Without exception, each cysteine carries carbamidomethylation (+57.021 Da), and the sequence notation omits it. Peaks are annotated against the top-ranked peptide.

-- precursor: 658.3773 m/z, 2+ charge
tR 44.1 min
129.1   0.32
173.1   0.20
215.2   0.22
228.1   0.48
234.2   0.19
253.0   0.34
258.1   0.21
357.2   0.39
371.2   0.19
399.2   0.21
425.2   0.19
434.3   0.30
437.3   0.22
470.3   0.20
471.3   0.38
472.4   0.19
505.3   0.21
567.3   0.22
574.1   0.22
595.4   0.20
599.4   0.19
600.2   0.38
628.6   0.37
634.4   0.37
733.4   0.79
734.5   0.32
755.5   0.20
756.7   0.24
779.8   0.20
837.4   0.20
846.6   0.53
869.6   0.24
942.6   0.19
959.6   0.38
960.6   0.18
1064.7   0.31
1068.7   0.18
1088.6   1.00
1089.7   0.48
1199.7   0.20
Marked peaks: 234.2 is y2 +SK, 434.3 is y4 +SL, 505.3 is y5 +A, 634.4 is y6 +E, 733.4 is y7 +V, 846.6 is y8 +I, 959.6 is y9 +L, 1088.6 is y10 +E, 228.1 is b2 +VQ, 357.2 is b3 +E, 470.3 is b4 +L, 129.1 is y1-H2O, 942.6 is y9-NH3, 1199.7 is y11-NH3, 1064.7 is b10-H2O, 734.5 is y7 M+1, 960.6 is y9 M+1, 1089.7 is y10 M+1
ID: VQELIVEASLSK
Est. probability: 0.99
Modifications: none
Theoretical neutral mass: 1314.7395 Da
Share of listed intensity explained: 57%
Cleavages seen: 8 of 11
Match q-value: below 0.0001
Neutral mass: 1314.740 Da
Stretches of unproven order: V1-Q2, S9-L10, S11-K12

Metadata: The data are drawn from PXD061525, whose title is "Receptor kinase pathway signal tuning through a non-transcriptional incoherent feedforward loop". organism=Arabidopsis thaliana. The study asks how CLE45 peptide signalling through the receptor kinase BAM3 regulates its downstream effector MAKR5 in Arabidopsis vascular development. MAKR5-GFP was immunoprecipitated from wild-type or bam3-2 backgrounds after mock or CLE45 treatment in three experiments (roots, seedlings, VISUAL-assay cotyledons). Interactors and MAKR5 phosphorylation were analysed by LC-MS/MS. Recorded for this sample: treatment: CLE45 peptide; material: roots; dose: 20 nM; time: 3 h treatment; extract: anti-GFP immunoprecipitate, gel lane 15-250 kDa. Digestion enzyme: trypsin. Recorded on Orbitrap Fusion. The fragment scans are low resolution (about ±0.5 m/z).